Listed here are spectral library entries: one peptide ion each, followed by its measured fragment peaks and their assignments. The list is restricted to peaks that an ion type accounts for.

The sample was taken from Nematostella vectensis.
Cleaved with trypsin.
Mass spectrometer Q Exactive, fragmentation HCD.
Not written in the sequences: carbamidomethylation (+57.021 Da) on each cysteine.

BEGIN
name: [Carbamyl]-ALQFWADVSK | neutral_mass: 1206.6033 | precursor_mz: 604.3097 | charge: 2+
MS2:
[86.097] 100 imm L/I | [120.081] 28 imm F | [852.425] 23 y7+ | [129.102] 22 y1-H2O+ |
[101.071] 19 imm Q | [228.135] 17 b2+ | [242.150] 14 internal LQ | [84.081] 14 imm K-NH3 |
[84.045] 13 imm Q-NH3 | [705.353] 13 y6+ | [115.051] 9 b1+ | [519.275] 9 y5+ |
[159.091] 8 imm W | [130.086] 5 y1-NH3+ | [481.739] 5 y8-H2O++ | [147.113] 5 y1+ |
[356.193] 4 b3+ | [448.239] 4 y4+ | [87.055] 3 a1+ | [234.145] 3 y2+ |
[963.464] 3 y8-NH3+ | [200.138] 3 a2+ | [334.154] 3 internal FW | [373.153] 3 internal WAD |
[503.262] 3 b4+
END
Probability: 85%

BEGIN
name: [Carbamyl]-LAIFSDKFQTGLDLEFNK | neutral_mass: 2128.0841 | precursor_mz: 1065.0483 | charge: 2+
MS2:
[228.134] 100 b2+ | [341.218] 68 b3+ | [261.155] 54 y2+ | [408.222] 47 y3+ |
[1056.549] 41 prec-NH3++ | [1311.646] 35 y11+ | [1036.528] 33 y9+ | [1641.788] 28 y14+ |
[650.347] 28 y5+ | [1788.857] 27 y15+ | [157.097] 27 b1+ | [313.222] 22 a3+ |
[537.267] 21 y4+ | [765.375] 20 y6+ | [244.130] 20 y2-NH3+ | [1479.764] 18 b13+ |
[935.473] 18 y8+ | [1147.564] 12 y10-NH3+ | [894.941] 11 y15++ | [185.129] 11 internal AI |
[1165.585] 11 y10+ 13C | [147.113] 10 y1+ | [1093.567] 10 b9+ | [488.285] 10 b4+ |
[720.878] 9 y12++ 13C | [1554.774] 9 y13+ | [1439.734] 9 y12+ | [1164.587] 9 y10+ |
[1462.698] 8 b13-NH3+ | [965.509] 8 b8+ | [720.382] 7 y12++ | [229.118] 6 internal LD |
[157.134] 6 internal AI-CO
END
Probability: 90%